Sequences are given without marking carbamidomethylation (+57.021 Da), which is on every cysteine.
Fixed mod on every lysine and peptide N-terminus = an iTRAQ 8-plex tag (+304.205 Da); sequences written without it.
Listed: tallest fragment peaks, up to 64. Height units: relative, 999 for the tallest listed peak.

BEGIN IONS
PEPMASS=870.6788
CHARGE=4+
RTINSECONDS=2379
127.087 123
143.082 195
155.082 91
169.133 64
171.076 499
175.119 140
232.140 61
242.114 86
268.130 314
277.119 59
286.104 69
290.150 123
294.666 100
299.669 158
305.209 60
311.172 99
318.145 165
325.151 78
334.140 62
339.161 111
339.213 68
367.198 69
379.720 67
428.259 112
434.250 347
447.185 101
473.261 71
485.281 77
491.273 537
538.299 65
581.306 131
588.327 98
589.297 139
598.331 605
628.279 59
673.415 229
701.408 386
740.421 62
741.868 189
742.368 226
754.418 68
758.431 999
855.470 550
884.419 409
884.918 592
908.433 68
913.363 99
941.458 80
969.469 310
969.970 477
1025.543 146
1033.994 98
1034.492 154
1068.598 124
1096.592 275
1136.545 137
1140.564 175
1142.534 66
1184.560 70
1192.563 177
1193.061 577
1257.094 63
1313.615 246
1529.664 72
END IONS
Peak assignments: 175.12 [y(1)]; 232.14 [y(2)]; 428.26 [y(4)]; 485.28 [y(5)]; 598.33 [y(6)]; 299.67 [y(6)^2+]; 754.42 [y(8)]; 855.47 [y(9)]; 1140.56 [y(12)]; 741.87 [y(15)^2+]; 884.42 [y(18)^2+]; 969.47 [y(20)^2+]; 1033.99 [y(21)^2+]; 1192.56 [y(24)^2+]; 434.25 [b(1)]; 491.27 [b(2)]; 588.33 [b(3)]; 701.41 [b(4)]; 758.43 [b(5)]; 1025.54 [b(8)]; 1096.59 [b(9)]; 581.31 [y(6)-17]; 473.26 [b(2)-18]; 740.42 [b(5)-18]; 673.42 [a(4)]; 1068.60 [a(9)]; 127.09 [int(GP-28)]; 143.08 [int(P(ox)G-28)]; 155.08 [int(GP)]; 171.08 [int(P(ox)G)]; 242.11 [int(P(ox)GA)]; 268.13 [int(GPP(ox))]; 277.12 [int(FE)]; 286.10 [int(P(ox)GD)]; 311.17 [int(GPVG)]; 318.15 [int(P(ox)GF)]; 325.15 [int(GPP(ox)G)]; 334.14 [int(GFE)]; 367.20 [int(VP(ox)GP)]; 447.19 [int(P(ox)GFE)]; 742.37 [y(15)^2+ isotope]; 884.92 [y(18)^2+ isotope]; 969.97 [y(20)^2+ isotope]; 1034.49 [y(21)^2+ isotope]
Rank 1: EGPLGPP(ox)GAP(ox)GFEGLP(ox)GDRGEP(ox)GDTGVP(ox)GPVGR, 70%
Precursor neutral mass: 3478.686 Da

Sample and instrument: The sample was taken from Capra hircus. Sample conditions: strain: Anhui white goat; material: ovary; itraq mix: prepubertal and pubertal ovaries. Proteolytic enzyme: trypsin. Instrument of acquisition: Q Exactive HF.